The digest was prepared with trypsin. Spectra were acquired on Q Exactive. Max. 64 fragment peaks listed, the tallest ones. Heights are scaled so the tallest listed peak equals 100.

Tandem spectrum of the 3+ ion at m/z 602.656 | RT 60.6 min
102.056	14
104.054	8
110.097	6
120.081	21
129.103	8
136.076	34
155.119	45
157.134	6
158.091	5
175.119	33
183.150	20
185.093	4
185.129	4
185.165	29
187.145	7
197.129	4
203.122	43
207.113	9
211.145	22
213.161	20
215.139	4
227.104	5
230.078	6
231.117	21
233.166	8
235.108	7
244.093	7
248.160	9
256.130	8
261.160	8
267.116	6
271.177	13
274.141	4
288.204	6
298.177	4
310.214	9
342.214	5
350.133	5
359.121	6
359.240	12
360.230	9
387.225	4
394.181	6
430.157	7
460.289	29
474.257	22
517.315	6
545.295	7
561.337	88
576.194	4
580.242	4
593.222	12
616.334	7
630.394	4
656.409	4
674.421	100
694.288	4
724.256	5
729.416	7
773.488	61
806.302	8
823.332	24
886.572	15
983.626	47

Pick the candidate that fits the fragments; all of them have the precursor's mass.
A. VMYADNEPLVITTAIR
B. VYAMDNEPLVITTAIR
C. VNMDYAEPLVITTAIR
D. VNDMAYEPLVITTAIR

The answer is A, VMYADNEPLVITTAIR.

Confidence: near certain, 99%
Matched peaks: [(674.421, "y6"), (561.337, "y5"), (773.488, "y7"), (983.626, "y9"), (203.122, "a2"), (136.076, "Imm-Y"), (175.119, "y1"), (460.289, "y4"), (823.332, "b7"), (211.145, "int. PL"), (231.117, "b2"), (183.150, "int. PL-28"), (886.572, "y8"), (102.056, "Imm-E"), (271.177, "y2-17"), (359.240, "y3"), (310.214, "int. PLV"), (207.113, "int. YA-28"), (104.054, "Imm-M"), (256.130, "int. TTA-18"), (806.302, "b7-17"), (187.145, "int. IT-28"), (244.093, "int. NE"), (430.157, "int. ADNE"), (235.108, "int. YA"), (394.181, "b3"), (230.078, "int. DN"), (157.134, "int. AI-28"), (359.121, "int. DNE"), (288.204, "y2"), (350.133, "int. YAD"), (227.104, "int. EP"), (342.214, "y3-17"), (158.091, "y1-17"), (185.129, "int. AI"), (694.288, "b6"), (215.139, "int. IT"), (274.141, "int. TTA"), (656.409, "y6-18"), (387.225, "int. ITTA"), (580.242, "b5"), (197.129, "int. IT-18")]
Further peaks fit a co-eluting peptide: VLFLIAAPETK [z=2] - b2 213.161, y2 248.160, b3 360.230, y4 474.257, y5 545.295, y6 616.334, y7 729.416